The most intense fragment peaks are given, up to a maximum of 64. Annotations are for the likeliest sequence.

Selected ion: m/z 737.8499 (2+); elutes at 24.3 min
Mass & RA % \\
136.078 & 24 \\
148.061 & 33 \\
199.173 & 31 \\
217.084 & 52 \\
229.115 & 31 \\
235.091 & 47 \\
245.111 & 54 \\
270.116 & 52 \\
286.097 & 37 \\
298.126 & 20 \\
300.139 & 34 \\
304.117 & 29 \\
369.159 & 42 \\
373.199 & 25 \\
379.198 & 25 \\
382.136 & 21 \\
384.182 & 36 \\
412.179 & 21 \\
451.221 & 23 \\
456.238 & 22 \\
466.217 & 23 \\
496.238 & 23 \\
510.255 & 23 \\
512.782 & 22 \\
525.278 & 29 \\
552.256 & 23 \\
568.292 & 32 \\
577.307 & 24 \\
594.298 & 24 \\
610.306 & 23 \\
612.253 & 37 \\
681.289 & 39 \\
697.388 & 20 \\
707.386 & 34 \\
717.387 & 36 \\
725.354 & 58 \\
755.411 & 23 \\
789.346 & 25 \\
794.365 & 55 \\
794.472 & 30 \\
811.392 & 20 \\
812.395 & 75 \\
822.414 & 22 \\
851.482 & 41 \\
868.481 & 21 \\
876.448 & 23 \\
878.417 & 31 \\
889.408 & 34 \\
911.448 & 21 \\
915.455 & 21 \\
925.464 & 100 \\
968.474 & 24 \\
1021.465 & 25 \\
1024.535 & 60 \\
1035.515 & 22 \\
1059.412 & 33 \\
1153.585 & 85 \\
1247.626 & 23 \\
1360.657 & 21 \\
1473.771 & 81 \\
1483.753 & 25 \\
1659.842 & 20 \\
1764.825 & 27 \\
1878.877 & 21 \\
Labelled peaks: 925.464 is b10; 1153.585 is b12; 812.395 is b9; 1024.535 is b11; 725.354 is b8; 794.365 is b9-18; 217.084 is y2-18; 235.091 is y2; 148.061 is y1; 525.278 is b6; 304.117 is y3-18; 1021.465 is y10; 412.179 is int PDGAA
Putative IDs:
  LPDGAAAESLVESSE (99%)
Monoisotopic mass: 1473.6835 Da; Bond coverage: 9 of 14; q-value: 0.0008; Protein: Protein disulfide-isomerase (P4HB, P07237); Protein positions: 140-154; Residues the ladder does not order: L1-A5, A7-E8

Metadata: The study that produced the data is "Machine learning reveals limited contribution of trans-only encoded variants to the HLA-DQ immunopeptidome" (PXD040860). Sample: Homo sapiens. Conditions of this sample: run type: fraction series; strain: IHW09031; material: HLA-homozygous B lymphoblastoid cells; medium: RPMI with 15% fetal bovine serum and sodium pyruvate; extract: HLA-DQ-bound peptides (SPVL3 antibody affinity eluate); fraction: RP-HPLC fraction 21. Peptides analyzed as is, no protease digest. The measurements were made on TripleTOF 5600.